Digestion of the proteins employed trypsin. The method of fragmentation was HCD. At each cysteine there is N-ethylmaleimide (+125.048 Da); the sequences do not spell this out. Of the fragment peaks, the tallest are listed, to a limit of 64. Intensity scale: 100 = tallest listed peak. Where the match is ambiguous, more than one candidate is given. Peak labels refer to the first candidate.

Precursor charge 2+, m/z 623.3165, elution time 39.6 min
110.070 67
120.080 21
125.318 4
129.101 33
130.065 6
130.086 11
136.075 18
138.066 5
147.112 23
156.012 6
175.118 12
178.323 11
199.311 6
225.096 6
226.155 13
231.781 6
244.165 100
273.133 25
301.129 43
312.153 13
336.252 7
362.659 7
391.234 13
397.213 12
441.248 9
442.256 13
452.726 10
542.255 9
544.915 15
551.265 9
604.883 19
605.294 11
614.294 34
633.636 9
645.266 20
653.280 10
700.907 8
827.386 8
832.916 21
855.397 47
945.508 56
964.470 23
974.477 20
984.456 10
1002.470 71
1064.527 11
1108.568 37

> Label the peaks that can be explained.
147.112 = y1 +K; 244.165 = y2 +P; 391.234 = y3 +F; 945.508 = y8; 1108.568 = y9 +Y; 301.129 = b2 +HY; 645.266 = b5 +EQS; 855.397 = b7 +PL; 1002.470 = b8 +F; 129.101 = y1-H2O; 130.086 = y1-NH3; 226.155 = y2-H2O; 362.659 = b6-H2O++; 984.456 = b8-H2O; 273.133 = a2; 974.477 = a8; 110.070 = Imm-H; 120.080 = Imm-F; 136.075 = Imm-Y

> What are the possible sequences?
HYEQSPLFPK, 99%

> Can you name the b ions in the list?
b2, b5, b7 and b8.

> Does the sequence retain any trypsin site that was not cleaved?
Missed cleavages: none.

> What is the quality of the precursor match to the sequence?
Against the calculated m/z of 623.3168, the error is -0.4 ppm.